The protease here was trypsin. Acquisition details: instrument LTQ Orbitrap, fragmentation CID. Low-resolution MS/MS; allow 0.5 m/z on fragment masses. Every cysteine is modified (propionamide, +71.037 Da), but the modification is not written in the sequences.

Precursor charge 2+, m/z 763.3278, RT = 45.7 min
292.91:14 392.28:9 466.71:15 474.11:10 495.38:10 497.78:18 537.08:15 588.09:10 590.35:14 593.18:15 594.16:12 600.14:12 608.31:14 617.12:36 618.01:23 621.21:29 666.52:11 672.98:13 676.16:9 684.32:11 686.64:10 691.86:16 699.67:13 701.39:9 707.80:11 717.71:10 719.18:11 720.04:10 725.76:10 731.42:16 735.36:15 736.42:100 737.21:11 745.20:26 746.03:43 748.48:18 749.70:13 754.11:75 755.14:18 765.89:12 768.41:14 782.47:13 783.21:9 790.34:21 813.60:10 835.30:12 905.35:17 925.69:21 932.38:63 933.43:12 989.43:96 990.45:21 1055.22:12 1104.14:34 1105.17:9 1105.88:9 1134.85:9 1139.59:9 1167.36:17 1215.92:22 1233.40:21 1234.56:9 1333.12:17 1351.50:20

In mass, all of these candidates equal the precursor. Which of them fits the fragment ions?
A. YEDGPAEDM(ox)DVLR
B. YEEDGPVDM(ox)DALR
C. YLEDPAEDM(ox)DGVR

The answer is B.

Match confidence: firm
Assigned peaks: 466.71 y8++; 474.11 y4+; 495.38 y9++; 537.08 b4+; 594.16 b5+; 617.12 y11++; 621.21 y5+; 736.42 y6+; 754.11 p-H2O++; 790.34 b7+; 835.30 y7+; 905.35 b8+; 932.38 y8+; 933.43 y8+ isotope; 989.43 y9+; 990.45 y9+ isotope; 1167.36 b10+; 1233.40 y11+; 1234.56 y11+ isotope; 1351.50 b12+